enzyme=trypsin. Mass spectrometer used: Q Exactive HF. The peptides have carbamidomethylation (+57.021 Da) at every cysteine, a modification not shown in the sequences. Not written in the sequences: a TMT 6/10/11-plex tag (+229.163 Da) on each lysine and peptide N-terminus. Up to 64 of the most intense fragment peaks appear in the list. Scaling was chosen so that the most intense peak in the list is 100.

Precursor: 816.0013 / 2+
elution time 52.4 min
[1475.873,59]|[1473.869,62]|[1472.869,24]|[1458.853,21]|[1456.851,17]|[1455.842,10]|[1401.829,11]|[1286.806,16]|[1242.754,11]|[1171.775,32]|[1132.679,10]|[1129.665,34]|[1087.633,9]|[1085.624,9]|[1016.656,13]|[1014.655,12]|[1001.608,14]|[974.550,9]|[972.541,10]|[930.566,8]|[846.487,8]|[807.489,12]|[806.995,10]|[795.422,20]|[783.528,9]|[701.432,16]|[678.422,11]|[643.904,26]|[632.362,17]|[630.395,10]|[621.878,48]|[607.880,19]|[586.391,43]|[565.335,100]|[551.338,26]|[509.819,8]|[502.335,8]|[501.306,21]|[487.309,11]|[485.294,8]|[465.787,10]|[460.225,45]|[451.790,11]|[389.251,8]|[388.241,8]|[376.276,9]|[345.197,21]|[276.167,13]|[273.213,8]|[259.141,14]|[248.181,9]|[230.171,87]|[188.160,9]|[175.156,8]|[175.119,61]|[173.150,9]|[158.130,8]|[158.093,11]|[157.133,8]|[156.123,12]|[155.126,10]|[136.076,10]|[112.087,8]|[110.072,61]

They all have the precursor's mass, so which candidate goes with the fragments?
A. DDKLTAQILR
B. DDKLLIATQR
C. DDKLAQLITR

C.

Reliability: 0.99
Ion assignments: 565.34 -> b6^2; 230.17 -> whole tag; 175.12 -> y1; 621.88 -> b7^2; 460.23 -> b2; 586.39 -> y8^2; 1129.67 -> b6; 1171.78 -> y8; 643.90 -> y9^2; 501.31 -> b5^2; 345.20 -> b1; 1286.81 -> y9; 701.43 -> y6; 1001.61 -> b5; 259.14 -> y2-17; 276.17 -> y2; 807.49 -> precursor-17^2; 158.09 -> y1-17; 1242.75 -> b7; 678.42 -> b8^2; 807.00 -> precursor-18^2; 630.40 -> y5; 502.34 -> y4; 389.25 -> y3; 930.57 -> b4; 112.09 -> imm. R-17